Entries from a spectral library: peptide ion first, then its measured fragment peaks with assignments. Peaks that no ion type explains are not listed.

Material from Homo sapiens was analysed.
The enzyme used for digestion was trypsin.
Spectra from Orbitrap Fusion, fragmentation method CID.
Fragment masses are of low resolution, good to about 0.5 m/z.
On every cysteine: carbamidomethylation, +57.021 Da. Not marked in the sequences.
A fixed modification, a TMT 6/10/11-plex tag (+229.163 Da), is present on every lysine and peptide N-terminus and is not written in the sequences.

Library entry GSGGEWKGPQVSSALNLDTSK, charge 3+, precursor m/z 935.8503
376.38, 68 y1
463.39, 95 y2
564.38, 605 y3
565.39, 85 y3 iso1
581.05, 124 b7²⁺
609.37, 103 b8²⁺
617.32, 193 b5
679.38, 319 y4
722.07, 557 b10²⁺
771.60, 479 b11²⁺
792.53, 195 y5
793.61, 76 y5 iso1
803.43, 89 b6
815.07, 340 b12²⁺
849.63, 204 b13-H2O²⁺
858.68, 245 b13²⁺
894.13, 520 b14²⁺
906.52, 308 y6
907.49, 90 y6 iso1
950.80, 249 b15²⁺
1001.97, 131 y15²⁺
1007.76, 740 b16²⁺
1019.65, 222 y7
1020.66, 117 y7 iso1
1064.33, 433 b17²⁺
1090.74, 104 y8
1095.34, 257 y16²⁺
1121.86, 999 b18²⁺
1160.74, 120 b7
1172.31, 88 b19²⁺
1177.75, 153 y9
1178.72, 93 y9 iso1
1215.74, 90 b20²⁺
1217.74, 96 b8
1260.31, 62 y20²⁺
1264.75, 339 y10
1265.73, 107 y10 iso1
1363.79, 58 y11
Match probability: 99%

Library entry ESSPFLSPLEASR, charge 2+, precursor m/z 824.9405
359.17, 110 b1
446.24, 121 b2
533.23, 118 b3
759.38, 156 y7 or b5-H2O
815.87, 273 precursor-H2O²⁺
872.73, 999 y8
873.65, 97 y8 iso1
890.52, 168 b6
959.55, 78 b7-H2O
977.52, 245 b7
1116.66, 357 y10
1117.74, 227 y10 iso1
1203.65, 113 y11
1290.63, 165 y12
1291.75, 97 y12 iso1
1316.75, 110 b10
Match probability: 99%

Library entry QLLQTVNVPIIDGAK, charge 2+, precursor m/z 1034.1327
376.37, 117 y1
471.36, 131 b2
504.37, 379 y3
712.48, 177 b4
813.53, 231 b5
894.54, 256 b6-H2O
912.63, 149 b6
942.65, 999 y7
943.55, 216 y7 iso1
1008.69, 122 b7-H2O
1041.60, 110 y8
1125.69, 724 b8
1126.79, 272 b8 iso1
1155.78, 251 y9
1254.79, 115 y10
1255.97, 104 y10 iso1
1355.71, 118 y11
1483.90, 167 y12
1563.96, 257 b12
1564.97, 113 b12 iso1
Match probability: 99%